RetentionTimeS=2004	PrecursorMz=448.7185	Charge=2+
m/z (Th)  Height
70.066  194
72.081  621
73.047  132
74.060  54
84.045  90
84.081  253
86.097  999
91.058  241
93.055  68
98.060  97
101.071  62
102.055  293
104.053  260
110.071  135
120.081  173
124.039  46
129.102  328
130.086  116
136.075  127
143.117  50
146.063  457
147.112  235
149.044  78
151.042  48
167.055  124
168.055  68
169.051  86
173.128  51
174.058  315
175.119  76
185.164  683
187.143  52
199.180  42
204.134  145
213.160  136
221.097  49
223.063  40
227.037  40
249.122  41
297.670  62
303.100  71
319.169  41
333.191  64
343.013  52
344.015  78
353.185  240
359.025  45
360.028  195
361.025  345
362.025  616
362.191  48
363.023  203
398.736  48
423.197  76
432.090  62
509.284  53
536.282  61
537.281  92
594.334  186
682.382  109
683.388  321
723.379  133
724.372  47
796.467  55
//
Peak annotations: 84.045 -> E-H2O immonium | 84.081 -> K-NH3 immonium | 102.055 -> E immonium | 104.053 -> M immonium | 120.081 -> F immonium | 129.102 -> y1-H2O+ | 130.086 -> y1-NH3+ | 146.063 -> a1+ | 147.112 -> y1+ | 174.058 -> b1+ | 297.670 -> y5++ | 303.100 -> b2+ | 353.185 -> y6-H2O++ | 362.191 -> y6++ | 594.334 -> y5+ | 723.379 -> y6+
Rank 1: [Acetyl]-MEFSGRK
Confidence in the match: 90%
Runners-up: none
Formula: C38H61N11O12S
Mass error: +0.3 ppm
Backbone bonds with an ion: 3 of 6
Source protein: DNA primase large subunit (PRIM2, P49643)

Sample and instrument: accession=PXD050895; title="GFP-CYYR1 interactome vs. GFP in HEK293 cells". organism=Homo sapiens. Experimental condition: strain: HEK293; material: cell lysate; extract: GFP-Trap affinity pull-down. The proteins were cleaved with trypsin. Which instrument and fragmentation? Q Exactive HF-X and HCD.